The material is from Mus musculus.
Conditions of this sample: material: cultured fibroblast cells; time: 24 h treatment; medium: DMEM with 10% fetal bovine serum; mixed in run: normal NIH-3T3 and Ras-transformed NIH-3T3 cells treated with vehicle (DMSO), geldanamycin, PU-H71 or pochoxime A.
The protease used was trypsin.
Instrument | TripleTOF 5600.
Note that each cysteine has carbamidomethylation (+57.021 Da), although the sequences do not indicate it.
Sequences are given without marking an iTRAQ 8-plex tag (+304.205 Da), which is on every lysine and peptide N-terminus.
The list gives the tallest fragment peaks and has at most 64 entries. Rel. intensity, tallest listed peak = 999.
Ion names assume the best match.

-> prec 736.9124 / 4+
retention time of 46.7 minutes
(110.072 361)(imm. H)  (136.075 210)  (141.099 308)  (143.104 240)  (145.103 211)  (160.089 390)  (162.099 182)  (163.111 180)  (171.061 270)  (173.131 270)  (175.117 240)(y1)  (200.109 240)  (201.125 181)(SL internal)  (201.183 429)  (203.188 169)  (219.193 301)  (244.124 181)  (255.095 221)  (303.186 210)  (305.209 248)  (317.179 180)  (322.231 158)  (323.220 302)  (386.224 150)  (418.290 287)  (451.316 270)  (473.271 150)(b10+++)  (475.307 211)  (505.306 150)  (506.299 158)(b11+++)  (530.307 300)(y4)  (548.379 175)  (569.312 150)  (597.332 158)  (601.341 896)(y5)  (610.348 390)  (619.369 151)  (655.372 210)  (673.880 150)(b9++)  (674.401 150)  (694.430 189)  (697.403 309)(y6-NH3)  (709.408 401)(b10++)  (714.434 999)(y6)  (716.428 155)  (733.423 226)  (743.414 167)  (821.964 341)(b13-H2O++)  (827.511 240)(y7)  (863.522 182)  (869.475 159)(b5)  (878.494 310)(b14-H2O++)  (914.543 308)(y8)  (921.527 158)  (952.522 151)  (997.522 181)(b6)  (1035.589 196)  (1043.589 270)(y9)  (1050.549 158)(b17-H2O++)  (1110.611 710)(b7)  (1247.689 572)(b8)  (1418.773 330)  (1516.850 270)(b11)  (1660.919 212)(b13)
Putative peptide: AEVQHQLHVAVGSLQESILAQVQR
Match confidence: 0.99
Modifications: only the fixed ones | Precursor mass error: +0.3 ppm | Matched intensity: 46%